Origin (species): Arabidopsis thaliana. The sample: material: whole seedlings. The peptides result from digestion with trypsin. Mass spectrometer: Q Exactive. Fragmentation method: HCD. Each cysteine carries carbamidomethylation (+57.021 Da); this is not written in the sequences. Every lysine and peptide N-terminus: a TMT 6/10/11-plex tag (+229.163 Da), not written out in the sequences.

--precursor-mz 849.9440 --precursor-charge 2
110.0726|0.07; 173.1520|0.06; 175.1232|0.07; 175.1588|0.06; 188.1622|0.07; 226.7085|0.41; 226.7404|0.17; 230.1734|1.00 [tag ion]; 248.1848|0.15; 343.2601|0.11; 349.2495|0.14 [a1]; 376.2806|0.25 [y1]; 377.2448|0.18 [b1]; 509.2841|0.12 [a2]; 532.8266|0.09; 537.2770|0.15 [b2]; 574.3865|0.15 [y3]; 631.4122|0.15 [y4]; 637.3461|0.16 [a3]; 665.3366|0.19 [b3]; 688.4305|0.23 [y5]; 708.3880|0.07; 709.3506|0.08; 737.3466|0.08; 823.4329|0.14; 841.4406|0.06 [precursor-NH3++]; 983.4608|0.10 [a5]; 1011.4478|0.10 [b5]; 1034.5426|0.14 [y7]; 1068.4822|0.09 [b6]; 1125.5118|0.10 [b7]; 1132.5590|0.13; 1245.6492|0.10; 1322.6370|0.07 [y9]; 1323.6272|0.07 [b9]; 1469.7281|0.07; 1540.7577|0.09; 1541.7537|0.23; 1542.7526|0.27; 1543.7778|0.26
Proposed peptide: FCQWCGGPTK
Estimated confidence: high, 99%
Mods: only the fixed ones; Theoretical neutral mass: 1697.8424 Da; Intensity explained: 55%; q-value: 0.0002; Precursor neutral mass: 1697.873 Da; Order not fixed by the main ion series: W4-C5, P8-T9